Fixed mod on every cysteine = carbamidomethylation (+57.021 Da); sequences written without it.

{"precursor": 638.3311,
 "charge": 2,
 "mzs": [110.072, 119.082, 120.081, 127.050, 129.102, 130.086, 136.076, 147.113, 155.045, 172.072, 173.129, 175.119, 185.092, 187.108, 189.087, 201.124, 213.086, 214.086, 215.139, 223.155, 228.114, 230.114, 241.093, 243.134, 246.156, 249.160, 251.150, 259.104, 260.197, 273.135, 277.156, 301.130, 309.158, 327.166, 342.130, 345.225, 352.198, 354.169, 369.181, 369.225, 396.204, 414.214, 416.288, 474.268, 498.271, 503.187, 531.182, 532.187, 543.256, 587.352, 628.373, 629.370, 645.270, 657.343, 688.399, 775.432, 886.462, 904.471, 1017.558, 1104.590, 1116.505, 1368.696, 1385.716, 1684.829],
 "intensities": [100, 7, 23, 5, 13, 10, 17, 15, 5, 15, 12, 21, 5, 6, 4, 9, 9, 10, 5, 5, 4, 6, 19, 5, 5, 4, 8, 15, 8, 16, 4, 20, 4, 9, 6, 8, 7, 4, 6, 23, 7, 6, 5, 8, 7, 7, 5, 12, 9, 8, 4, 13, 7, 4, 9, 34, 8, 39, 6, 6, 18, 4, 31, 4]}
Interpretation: GNSLESTLEVAR
Probability correct: 99%
Modifications: none; Formula: C52H90N16O21; Mass error: +0.8 ppm; Matched intensity: 28%; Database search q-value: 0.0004; Observed mass: 1274.648 Da
Assignments: 904.471 [y8] | 775.432 [y7] | 175.119 [y1] | 241.093 [b3-H2O] | 259.104 [b3] | 172.072 [b2] | 688.399 [y6] | 345.225 [y3] | 886.462 [y8-H2O] | 587.352 [y5] | 474.268 [y4] | 1017.558 [y9] | 1104.590 [y10] | 246.156 [y2] | 155.045 [b2-NH3]

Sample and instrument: Species listed for the study: Spodoptera frugiperda and Trichoplusia ni. Digestion: trypsin. Fragment peaks have been charge-reduced to 1+ wherever their charge could be determined.